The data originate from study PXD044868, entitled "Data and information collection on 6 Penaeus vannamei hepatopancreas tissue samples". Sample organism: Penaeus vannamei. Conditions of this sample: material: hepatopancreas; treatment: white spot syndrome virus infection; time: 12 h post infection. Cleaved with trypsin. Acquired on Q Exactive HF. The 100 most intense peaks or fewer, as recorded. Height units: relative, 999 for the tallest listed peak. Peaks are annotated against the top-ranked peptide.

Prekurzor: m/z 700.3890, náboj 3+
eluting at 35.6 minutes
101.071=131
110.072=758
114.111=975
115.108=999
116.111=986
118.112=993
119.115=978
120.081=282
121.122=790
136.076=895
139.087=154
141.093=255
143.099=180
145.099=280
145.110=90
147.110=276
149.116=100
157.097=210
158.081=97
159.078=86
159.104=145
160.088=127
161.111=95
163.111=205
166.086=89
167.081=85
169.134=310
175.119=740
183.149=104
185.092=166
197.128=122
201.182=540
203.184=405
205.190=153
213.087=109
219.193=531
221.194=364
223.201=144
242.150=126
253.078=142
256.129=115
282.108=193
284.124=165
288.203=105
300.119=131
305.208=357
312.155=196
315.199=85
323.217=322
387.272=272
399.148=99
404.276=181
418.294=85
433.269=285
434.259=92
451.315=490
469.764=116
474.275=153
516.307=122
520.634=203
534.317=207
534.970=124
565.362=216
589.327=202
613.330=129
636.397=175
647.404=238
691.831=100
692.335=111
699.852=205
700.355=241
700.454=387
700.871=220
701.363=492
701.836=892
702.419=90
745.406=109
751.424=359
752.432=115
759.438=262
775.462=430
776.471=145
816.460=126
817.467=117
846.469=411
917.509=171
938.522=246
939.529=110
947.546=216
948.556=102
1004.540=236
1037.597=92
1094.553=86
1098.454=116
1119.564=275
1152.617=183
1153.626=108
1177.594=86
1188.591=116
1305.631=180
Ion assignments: y1 +K(+304.21) = 451.315; y2 +N = 565.362; y3 +A = 636.397; y4 +D = 751.424; y6 +PV = 947.546; y6 2+ = 474.275; b1 +(+304.21)-Q = 433.269; b2 +T = 534.317; b3 +I = 647.404; b4 +Q = 775.462; b5 +Y = 938.522; b6 +V = 1037.597; b7 +D = 1152.617; b2-H2O = 516.307; int VDP = 312.155; immonium Q = 101.071; immonium Y = 136.076; reporter = 114.111; reporter = 115.108; reporter = 116.111; reporter = 118.112; reporter = 119.115; reporter = 121.122; y4 isotope = 752.432; b4 isotope = 776.471; b5 isotope = 939.529; y6 isotope = 948.556; b7 isotope = 1153.626
Plausible peptides:
  (+304.21)-QTIQYVDPVDANK(+304.21) (0.99)
PTMs: an iTRAQ 8-plex tag on the N-terminus and an iTRAQ 8-plex tag on K13
Error: -3.2 ppm
Backbone bonds with an ion: 11 of 12
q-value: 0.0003